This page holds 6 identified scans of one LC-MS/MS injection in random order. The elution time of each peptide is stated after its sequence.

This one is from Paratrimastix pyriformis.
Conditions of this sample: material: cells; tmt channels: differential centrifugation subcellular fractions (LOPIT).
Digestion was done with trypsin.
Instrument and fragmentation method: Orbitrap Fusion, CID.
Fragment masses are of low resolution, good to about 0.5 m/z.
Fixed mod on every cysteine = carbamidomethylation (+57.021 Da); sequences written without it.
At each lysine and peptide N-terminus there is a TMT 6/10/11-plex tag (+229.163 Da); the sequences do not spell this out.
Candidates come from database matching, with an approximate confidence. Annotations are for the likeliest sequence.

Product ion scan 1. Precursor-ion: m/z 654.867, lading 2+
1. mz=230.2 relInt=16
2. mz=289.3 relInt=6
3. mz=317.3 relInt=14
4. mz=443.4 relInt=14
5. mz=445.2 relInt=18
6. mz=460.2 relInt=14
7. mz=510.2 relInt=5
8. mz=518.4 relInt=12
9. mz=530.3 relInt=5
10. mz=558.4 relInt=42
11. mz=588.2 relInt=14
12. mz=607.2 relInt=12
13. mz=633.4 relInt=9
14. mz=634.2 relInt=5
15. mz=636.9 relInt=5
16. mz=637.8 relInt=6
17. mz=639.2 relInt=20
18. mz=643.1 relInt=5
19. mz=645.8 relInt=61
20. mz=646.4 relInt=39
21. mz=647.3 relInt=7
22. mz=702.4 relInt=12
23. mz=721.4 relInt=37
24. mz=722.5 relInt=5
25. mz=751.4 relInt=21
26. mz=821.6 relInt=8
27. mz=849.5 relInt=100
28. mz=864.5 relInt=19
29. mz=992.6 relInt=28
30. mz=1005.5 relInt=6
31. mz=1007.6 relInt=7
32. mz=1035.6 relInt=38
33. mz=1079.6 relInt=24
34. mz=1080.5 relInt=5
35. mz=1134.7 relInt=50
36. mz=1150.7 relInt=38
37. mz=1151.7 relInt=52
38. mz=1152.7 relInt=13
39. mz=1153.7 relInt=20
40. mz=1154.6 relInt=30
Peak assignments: 460.2 is y3, 588.2 is y4, 751.4 is y5, 864.5 is y6, 992.6 is y7, 317.3 is b1, 445.2 is b2, 558.4 is b3, 721.4 is b4, 849.5 is b5, 1035.6 is b6, 1134.7 is b7, 443.4 is y3-NH3, 289.3 is a1, 530.3 is a3, 821.6 is a5, 1007.6 is a6, 645.8 is precursor-H2O(2+), 722.5 is b4 M+1
Suggested sequence: SQLYQWVR [99%]
tR = 94.0 min

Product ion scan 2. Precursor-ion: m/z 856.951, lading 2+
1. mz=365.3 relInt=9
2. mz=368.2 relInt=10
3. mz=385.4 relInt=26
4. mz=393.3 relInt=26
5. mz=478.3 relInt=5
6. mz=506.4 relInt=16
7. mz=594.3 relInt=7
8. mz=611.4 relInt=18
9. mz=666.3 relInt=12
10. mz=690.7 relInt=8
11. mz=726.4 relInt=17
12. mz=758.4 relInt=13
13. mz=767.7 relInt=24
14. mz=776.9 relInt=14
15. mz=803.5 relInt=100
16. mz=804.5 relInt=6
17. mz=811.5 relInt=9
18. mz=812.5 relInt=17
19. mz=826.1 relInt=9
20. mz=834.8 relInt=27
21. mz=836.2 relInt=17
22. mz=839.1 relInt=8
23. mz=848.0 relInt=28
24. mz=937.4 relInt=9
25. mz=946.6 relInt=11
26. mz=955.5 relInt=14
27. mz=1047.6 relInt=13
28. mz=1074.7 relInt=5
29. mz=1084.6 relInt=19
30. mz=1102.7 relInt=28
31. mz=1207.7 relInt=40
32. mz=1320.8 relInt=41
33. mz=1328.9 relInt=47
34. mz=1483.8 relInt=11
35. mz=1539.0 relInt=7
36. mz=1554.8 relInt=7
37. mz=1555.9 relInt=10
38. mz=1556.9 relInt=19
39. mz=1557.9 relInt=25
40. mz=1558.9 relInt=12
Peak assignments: 385.4 is y3, 611.4 is y5, 758.4 is y6, 946.6 is y8, 1047.6 is y9, 1207.7 is y10, 1320.8 is y11, 393.3 is b1, 506.4 is b2, 666.3 is b3, 955.5 is b6, 1102.7 is b7, 1328.9 is b9, 1539.0 is b11, 368.2 is y3-NH3, 594.3 is y5-NH3, 1084.6 is b7-H2O, 365.3 is a1, 478.3 is a2, 1074.7 is a7, 848.0 is precursor-H2O(2+)
Suggested sequence: YICTSTFPEPLR [99%]
tR = 110.6 min

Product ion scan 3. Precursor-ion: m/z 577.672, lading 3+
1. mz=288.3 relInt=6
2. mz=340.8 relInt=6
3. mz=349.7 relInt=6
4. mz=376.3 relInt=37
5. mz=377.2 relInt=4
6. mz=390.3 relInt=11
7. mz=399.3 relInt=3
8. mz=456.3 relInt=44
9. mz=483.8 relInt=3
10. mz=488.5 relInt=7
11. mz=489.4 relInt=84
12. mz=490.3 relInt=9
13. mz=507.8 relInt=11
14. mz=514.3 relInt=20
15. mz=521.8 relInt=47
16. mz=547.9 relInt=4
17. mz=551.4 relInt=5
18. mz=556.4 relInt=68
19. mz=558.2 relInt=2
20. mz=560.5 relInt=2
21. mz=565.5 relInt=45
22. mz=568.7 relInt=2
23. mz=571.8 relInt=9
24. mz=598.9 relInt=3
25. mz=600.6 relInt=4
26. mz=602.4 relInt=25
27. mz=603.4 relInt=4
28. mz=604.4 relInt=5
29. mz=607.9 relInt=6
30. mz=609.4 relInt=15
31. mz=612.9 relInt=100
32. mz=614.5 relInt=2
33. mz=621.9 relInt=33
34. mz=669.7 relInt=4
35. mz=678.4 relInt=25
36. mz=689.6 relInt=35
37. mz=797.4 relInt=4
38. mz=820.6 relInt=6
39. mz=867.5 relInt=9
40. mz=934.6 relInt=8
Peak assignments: 376.3 is y1, 489.4 is y2, 602.4 is y3, 689.6 is y4, 820.6 is y5, 934.6 is y6, 609.4 is y9(2+), 514.3 is b2, 349.7 is b4(2+), 797.4 is b5, 399.3 is b5(2+), 456.3 is b6(2+), 521.8 is b7(2+), 565.5 is b8(2+), 621.9 is b9(2+), 390.3 is b5-H2O(2+), 556.4 is b8-H2O(2+), 612.9 is b9-H2O(2+), 571.8 is precursor-H2O(3+), 490.3 is y2 M+1, 603.4 is y3 M+1
Suggested sequence: FHPSVNMSIIK [99%]
tR = 98.5 min

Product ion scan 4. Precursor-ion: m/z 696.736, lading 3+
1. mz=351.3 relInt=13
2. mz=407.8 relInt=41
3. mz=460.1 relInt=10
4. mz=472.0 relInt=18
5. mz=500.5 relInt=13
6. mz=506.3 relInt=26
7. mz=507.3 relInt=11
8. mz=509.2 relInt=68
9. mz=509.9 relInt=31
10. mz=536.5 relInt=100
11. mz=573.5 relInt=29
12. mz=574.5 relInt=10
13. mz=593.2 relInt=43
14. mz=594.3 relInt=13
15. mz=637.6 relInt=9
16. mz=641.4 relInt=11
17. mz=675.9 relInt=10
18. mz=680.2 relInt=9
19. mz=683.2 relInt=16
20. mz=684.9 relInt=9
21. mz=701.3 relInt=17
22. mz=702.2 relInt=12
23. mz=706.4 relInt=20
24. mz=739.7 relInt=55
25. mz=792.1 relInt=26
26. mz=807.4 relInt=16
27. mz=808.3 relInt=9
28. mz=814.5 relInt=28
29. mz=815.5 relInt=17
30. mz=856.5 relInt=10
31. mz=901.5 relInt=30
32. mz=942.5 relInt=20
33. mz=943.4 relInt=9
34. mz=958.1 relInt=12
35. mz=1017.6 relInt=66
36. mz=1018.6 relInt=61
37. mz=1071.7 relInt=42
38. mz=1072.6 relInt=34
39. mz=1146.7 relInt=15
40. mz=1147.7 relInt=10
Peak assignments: 506.3 is y4, 593.2 is y5, 706.4 is y6, 807.4 is y7, 1017.6 is y9, 509.2 is y9(2+), 1146.7 is y10, 701.3 is b4, 351.3 is b4(2+), 814.5 is b5, 407.8 is b5(2+), 942.5 is b6, 1071.7 is b7, 641.4 is b9(2+), 792.1 is b12(2+), 500.5 is y9-H2O(2+), 856.5 is b13-H2O(2+), 507.3 is y4 M+1, 594.3 is y5 M+1, 808.3 is y7 M+1, 815.5 is b5 M+1, 943.4 is b6 M+1, 1072.6 is b7 M+1, 1147.7 is y10 M+1
Suggested sequence: TEIQLQEPLTISFALR [99%]
tR = 145.8 min

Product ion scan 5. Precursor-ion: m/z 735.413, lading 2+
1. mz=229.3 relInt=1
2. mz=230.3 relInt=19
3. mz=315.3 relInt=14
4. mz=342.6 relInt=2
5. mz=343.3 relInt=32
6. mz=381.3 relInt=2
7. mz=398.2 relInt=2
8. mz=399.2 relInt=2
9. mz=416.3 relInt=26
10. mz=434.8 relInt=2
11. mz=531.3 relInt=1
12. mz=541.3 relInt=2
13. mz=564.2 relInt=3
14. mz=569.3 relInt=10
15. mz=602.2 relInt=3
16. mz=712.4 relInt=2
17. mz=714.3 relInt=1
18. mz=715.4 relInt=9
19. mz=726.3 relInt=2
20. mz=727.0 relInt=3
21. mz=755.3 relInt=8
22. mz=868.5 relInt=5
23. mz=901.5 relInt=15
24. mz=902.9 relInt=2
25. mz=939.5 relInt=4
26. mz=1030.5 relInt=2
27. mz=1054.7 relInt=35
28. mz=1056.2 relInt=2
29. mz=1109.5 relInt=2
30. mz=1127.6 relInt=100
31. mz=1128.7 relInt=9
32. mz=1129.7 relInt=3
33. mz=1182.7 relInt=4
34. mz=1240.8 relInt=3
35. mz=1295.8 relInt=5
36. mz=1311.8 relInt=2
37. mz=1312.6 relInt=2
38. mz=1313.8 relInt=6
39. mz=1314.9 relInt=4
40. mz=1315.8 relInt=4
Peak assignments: 416.3 is y3, 531.3 is y4, 602.2 is y5, 715.4 is y6, 901.5 is y8, 1127.6 is y10, 564.2 is y10(2+), 343.3 is b1, 569.3 is b3, 755.3 is b5, 868.5 is b6, 939.5 is b7, 1054.7 is b8, 1182.7 is b9, 1295.8 is b10, 398.2 is y3-H2O, 1109.5 is y10-H2O, 315.3 is a1, 1128.7 is y10 M+1
Suggested sequence: LPEGELADQIR [99%]
tR = 96.4 min

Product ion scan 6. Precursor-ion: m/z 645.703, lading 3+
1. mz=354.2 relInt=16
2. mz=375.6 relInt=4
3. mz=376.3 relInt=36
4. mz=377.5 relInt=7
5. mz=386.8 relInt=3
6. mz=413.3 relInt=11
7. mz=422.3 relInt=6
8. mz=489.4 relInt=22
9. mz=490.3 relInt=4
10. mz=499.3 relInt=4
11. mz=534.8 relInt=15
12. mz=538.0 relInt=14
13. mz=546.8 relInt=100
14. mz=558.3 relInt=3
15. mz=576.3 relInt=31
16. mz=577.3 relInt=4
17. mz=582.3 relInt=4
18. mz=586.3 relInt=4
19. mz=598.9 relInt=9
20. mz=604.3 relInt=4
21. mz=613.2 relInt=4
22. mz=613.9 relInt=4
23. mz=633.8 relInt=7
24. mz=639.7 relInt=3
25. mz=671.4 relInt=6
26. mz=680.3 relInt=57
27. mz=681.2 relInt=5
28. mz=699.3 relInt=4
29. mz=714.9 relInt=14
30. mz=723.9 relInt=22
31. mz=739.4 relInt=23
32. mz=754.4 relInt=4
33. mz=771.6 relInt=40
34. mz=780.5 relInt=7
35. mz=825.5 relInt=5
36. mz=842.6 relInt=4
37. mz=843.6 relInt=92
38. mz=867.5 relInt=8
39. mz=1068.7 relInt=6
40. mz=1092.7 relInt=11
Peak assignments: 376.3 is y1, 489.4 is y2, 576.3 is y3, 739.4 is y4, 867.5 is y5, 1092.7 is y8, 546.8 is y8(2+), 582.3 is y9(2+), 671.4 is b5, 843.6 is b7, 422.3 is b7(2+), 499.3 is b9(2+), 1068.7 is b10, 534.8 is b10(2+), 598.9 is b11(2+), 680.3 is b12(2+), 723.9 is b13(2+), 780.5 is b14(2+), 538.0 is y8-H2O(2+), 754.4 is b6-H2O, 825.5 is b7-H2O, 413.3 is b7-H2O(2+), 714.9 is b13-H2O(2+), 771.6 is b14-H2O(2+), 377.5 is y1 M+1, 577.3 is y3 M+1
Suggested sequence: LAAADTAPGAQYSLK [99%]
tR = 98.6 min